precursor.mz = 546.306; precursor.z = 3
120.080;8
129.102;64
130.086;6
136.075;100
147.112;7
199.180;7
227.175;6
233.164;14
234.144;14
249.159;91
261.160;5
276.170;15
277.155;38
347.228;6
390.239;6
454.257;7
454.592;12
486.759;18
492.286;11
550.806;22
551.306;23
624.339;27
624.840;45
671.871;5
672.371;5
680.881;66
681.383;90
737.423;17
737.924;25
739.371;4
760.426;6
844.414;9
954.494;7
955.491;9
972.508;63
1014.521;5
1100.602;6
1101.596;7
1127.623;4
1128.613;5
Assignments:
120.080 imm F
129.102 y1-H2O
130.086 y1-NH3
136.075 imm Y
147.112 y1
199.180 int(LL-CO)
227.175 int(LL)
233.164 int(LF-CO)
234.144 y2
249.159 a2
261.160 int(LF)
276.170 int(FK)
277.155 b2
347.228 y3
390.239 b3
454.257 y11^3
486.759 y8^2
550.806 y9^2
551.306 y9^2 iso1
624.339 y10^2
671.871 y11-H2O^2
672.371 y11-NH3^2
680.881 y11^2
681.383 y11^2 iso1
737.423 y12^2
737.924 y12^2 iso1
739.371 int(PDRQEL)
760.426 y6
954.494 y8-H2O
955.491 y8-NH3
972.508 y8
1100.602 y9
Interpretation: YLLFKPDRQELSK
Conf.: 99%
Could also be: -
Calculated monoisotopic mass: 1635.8984 Da; Matched intensity: 89%; Bonds covered: 9 of 12; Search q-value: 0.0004; Species: Arabidopsis thaliana; Order not fixed by the main ion series: P6-D7, R8-E10

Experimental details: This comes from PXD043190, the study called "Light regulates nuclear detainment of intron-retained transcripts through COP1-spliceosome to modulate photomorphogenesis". Species sampled: Arabidopsis thaliana. Sample details: genotype: DCS3 overexpression (HA tag); treatment: immunoprecipitation bait DCS3 (HA tag). The digest was prepared with trypsin. Spectra were recorded on Orbitrap Fusion using HCD fragmentation.